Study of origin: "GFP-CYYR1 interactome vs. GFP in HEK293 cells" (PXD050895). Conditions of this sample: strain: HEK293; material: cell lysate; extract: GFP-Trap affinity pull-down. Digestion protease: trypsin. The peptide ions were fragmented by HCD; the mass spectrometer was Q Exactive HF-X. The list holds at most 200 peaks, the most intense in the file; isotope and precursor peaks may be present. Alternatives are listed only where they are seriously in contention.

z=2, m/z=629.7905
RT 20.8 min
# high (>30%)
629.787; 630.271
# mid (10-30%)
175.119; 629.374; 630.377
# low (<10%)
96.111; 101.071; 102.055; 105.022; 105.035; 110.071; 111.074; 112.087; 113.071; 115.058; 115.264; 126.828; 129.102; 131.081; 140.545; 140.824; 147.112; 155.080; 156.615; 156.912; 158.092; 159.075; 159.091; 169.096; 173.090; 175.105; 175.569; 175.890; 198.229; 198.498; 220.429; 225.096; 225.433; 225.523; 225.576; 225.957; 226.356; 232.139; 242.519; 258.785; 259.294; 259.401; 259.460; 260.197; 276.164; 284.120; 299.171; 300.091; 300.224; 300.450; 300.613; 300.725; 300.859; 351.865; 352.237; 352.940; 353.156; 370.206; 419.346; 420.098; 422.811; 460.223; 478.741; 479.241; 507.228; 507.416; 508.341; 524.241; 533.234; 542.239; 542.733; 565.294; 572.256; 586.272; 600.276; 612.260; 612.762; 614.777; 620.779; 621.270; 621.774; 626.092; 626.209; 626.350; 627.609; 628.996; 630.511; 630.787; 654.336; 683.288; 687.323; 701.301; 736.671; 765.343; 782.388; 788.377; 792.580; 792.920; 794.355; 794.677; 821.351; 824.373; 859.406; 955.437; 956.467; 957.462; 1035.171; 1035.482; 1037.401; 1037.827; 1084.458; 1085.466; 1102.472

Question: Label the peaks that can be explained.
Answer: immonium E at 102.06, immonium H at 110.07, immonium H isotope at 111.07, immonium R-NH3 at 112.09, a2 at 131.08, y1-NH3 at 158.09, b2 at 159.08, immonium W at 159.09, y1 at 175.12, y8-NH3 2+ at 542.24, b9 2+ at 542.73, y4 at 572.26, y9 2+ at 586.27, parent-H2O 2+ at 620.78, parent-NH3 2+ at 621.27, parent-NH3 2+ isotope at 621.77, parent 2+ at 629.79, y5-H2O at 683.29, b6 at 687.32, y5 at 701.30, b7 at 824.37, b9 at 1084.46, b9 isotope at 1085.47

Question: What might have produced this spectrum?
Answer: {"SAGWREHMER": "99%"}

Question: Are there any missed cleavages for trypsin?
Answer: Missed after R5; count 1.

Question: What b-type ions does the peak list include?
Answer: b2, b6, b7 and b9.

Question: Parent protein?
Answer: GRB10-interacting GYF protein 2 (GIGYF2, Q6Y7W6), residues 242 to 251.